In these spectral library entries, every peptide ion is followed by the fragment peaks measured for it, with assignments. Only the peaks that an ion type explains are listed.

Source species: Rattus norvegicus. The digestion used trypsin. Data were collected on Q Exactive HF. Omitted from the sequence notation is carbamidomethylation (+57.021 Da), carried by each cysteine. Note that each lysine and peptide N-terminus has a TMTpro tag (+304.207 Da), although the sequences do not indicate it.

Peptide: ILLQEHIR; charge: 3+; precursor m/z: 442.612
110.071	19	imm. H
175.119	23	y1
213.135	8	y3^2
223.155	3	internal HI-CO
249.098	5	internal EH-H2O
251.150	4	internal HI
267.109	6	internal EH
271.177	3	y2-NH3
288.203	13	y2
305.215	13	cleaved tag
332.680	4	y5-H2O^2
390.304	22	a1
395.168	4	internal QEH
408.236	6	y3-NH3
418.299	100	b1
425.262	28	y3
503.388	5	a2
508.252	3	internal LQEH
531.383	89	b2
536.294	7	y4-H2O
554.305	37	y4
616.472	3	a3
644.467	21	b3
664.353	5	y5-H2O
665.337	39	y5-NH3
682.363	53	y5
772.526	4	b4
778.421	5	y6-NH3
795.447	26	y6
891.505	3	y7-NH3
901.567	3	b5
908.531	16	y7
Estimated probability: 99%

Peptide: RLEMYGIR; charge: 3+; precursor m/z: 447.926
112.087	9	imm. R-NH3
136.076	20	imm. Y
158.092	15	y1-NH3
175.119	48	y1
231.161	6	b1^2
305.215	6	cleaved tag
328.198	6	y3-NH3
345.225	15	y3
508.288	27	y4
557.373	12	b2-NH3
639.328	34	y5
686.416	16	b3-NH3
703.443	9	b3
750.359	8	y6-H2O
768.371	27	y6
881.455	44	y7
969.551	7	a5
997.547	7	b5
1026.571	7	a6
1054.568	46	b6
1341.763	100	precursor
Estimated probability: 99%

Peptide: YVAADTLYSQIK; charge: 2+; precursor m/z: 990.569
305.214	28	cleaved tag
451.320	57	y1
468.277	50	b1
567.346	36	b2
638.385	27	b3
709.422	18	b4
779.495	37	y4
824.447	41	b5
925.494	33	b6
1038.578	31	b7
1156.690	19	y7
1201.643	25	b8
1413.792	18	y10
1980.131	100	precursor
Estimated probability: 99%